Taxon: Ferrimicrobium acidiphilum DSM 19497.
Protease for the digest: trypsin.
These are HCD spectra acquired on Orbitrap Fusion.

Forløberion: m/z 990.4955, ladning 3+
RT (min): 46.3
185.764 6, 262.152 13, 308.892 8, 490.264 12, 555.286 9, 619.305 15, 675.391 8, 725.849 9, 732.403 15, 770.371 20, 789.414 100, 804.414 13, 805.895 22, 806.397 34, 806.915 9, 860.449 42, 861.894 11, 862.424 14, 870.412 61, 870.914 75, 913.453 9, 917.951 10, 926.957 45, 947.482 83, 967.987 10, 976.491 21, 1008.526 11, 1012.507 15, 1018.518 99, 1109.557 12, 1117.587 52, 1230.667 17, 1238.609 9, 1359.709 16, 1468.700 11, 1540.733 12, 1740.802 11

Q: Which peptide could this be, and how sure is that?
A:
* VHIDPLEGFTETEAAQ[Deamidated]LVASAGIEEVSR - high, 99%

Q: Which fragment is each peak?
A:
m/z 262.152: y2+
m/z 490.264: y4+
m/z 555.286: b10++
m/z 619.305: y5+
m/z 675.391: b6+
m/z 725.849: b13-H2O++
m/z 770.371: b14++
m/z 789.414: y7+
m/z 805.895: b15++
m/z 806.397: b15++ 13C
m/z 806.915: y16-H2O++
m/z 860.449: y8+
m/z 861.894: b16-NH3++
m/z 870.412: b16++
m/z 870.914: b16++ 13C
m/z 917.951: b17-H2O++
m/z 926.957: b17++
m/z 947.482: y9+
m/z 967.987: b18-NH3++
m/z 976.491: b18++
m/z 1008.526: b9+
m/z 1018.518: y10+
m/z 1109.557: b10+
m/z 1117.587: y11+
m/z 1230.667: y12+
m/z 1238.609: b11+
m/z 1359.709: y13+
m/z 1468.700: b13+

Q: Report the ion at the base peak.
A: Peak m/z 789.414 -> y7+: the last 7 residues (GIEEVSR), charge 1+.

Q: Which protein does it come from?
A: Succinate--CoA ligase [ADP-forming] subunit beta (sucC, A0A0D8FTE7), residues 139 to 166.